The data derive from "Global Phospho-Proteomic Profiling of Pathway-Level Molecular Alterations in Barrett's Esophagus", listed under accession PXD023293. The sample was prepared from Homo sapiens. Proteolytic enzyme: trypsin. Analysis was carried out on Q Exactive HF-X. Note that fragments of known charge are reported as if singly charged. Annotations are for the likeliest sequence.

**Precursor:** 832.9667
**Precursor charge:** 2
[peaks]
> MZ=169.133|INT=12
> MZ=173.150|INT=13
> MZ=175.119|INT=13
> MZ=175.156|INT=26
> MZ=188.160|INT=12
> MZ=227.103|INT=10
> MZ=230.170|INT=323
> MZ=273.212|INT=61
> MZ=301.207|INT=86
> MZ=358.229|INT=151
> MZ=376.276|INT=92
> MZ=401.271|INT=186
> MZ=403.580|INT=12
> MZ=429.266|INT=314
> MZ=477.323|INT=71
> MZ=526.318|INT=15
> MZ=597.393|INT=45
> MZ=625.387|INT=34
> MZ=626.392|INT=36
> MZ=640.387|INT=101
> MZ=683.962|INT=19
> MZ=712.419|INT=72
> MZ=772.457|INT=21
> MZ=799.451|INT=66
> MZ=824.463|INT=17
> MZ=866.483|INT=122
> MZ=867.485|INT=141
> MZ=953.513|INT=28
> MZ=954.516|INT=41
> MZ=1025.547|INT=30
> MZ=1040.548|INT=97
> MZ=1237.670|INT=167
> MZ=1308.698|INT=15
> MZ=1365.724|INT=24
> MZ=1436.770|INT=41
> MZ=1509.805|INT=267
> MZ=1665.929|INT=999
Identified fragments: internal PE = 227.10 | cleaved tag = 230.17 | a1 = 273.21 | b1 = 301.21 | b2 = 358.23 | y1 = 376.28 | a3 = 401.27 | b3 = 429.27 | y2 = 477.32 | b4 = 526.32 | a5 = 597.39 | b5 = 625.39 | y3 = 640.39 | b6 = 712.42 | b7 = 799.45 | y5 = 866.48 | y6 = 953.51 | b9 = 1025.55 | y7 = 1040.55
Leading candidate: [TMT6plex]-AGAPVSSPEYTK[TMT6plex] (99%)
Modified residues: a TMT 6/10/11-plex tag on the N-terminus and a TMT 6/10/11-plex tag on K12
Chemical formula: C69[13C]8H123N15[15N]2O23
Theoretical neutral mass: 1663.9187 Da
Precursor mass error: +0.1 ppm
Matched intensity: 50%
Bond coverage: 10 of 11
Protein: Ubiquitin-conjugating enzyme E2 K (UBE2K, P61086)
Residues: 153-164
Neutral mass: 1663.919 Da
Termini: one end was not made by the enzyme
Stretches of unproven order: P8-E9